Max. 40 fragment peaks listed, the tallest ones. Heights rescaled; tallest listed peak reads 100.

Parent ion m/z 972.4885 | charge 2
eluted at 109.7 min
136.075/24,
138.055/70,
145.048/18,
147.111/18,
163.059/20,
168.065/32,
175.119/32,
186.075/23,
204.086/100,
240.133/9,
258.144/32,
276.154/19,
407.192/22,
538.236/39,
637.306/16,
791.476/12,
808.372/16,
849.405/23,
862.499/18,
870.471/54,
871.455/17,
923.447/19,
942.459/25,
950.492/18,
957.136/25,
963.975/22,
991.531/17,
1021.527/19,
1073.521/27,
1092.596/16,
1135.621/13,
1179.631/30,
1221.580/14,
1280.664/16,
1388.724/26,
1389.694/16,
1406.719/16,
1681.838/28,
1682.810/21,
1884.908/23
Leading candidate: GISLSHQNLAQSAVMMEK
Confidence in the match: very high, 99%
Theoretical neutral mass: 1942.9605 Da
Precursor mass error: +1.0 ppm
Species: Macaca mulatta
Neutral mass: 1942.962 Da
Peak identities: {"147.111": "y1", "240.133": "b3-H2O", "258.144": "b3", "276.154": "y2", "407.192": "y3", "538.236": "y4", "637.306": "y5", "923.447": "y8", "950.492": "b9", "963.975": "precursor-NH3 2+", "1021.527": "b10", "1221.580": "y11", "1388.724": "b14-H2O", "1389.694": "b14-NH3", "1406.719": "b14"}

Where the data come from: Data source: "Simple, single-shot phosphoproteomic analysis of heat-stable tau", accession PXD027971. Organisms in this study: Macaca mulatta and Rattus norvegicus. Sample details: material: dorsolateral prefrontal cortex; time: 25.3 years of age; age group: aged; extract: heat-stable fraction, total lysate (unenriched). The protease used was trypsin. Mass spectrometer: Q Exactive.